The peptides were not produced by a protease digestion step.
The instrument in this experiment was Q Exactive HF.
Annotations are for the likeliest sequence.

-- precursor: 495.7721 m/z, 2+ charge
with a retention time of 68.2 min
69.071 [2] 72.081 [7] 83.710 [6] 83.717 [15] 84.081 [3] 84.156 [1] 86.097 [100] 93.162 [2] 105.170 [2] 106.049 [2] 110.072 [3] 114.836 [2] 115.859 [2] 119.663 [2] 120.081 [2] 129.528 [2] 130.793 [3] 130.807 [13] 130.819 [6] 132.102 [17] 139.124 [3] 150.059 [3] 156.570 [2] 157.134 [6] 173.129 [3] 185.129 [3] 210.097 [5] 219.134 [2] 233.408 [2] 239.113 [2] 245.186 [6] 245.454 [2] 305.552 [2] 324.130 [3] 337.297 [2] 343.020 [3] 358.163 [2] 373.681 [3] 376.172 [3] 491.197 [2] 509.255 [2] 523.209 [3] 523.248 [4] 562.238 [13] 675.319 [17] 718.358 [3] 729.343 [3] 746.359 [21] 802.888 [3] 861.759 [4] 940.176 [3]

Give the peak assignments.
immonium L/I 86.097 | immonium H 110.072 | y1 132.102 | internal AL-CO 157.134 | internal AL 185.129 | b2 239.113 | y2 245.186 | internal HDA 324.130 | b3-H2O 358.163 | b7++ 373.681 | b3 376.172 | b4 491.197 | b5 562.238 | b6 675.319 | a7 718.358 | b7 746.359

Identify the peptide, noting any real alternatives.
THHDALAIL
Assignment confidence: 0.99

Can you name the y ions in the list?
y1 and y2.

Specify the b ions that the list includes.
b2, b3, b4, b5, b6 and b7.

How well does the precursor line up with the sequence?
The error is +0.2 ppm, given a calculated m/z of 495.7720.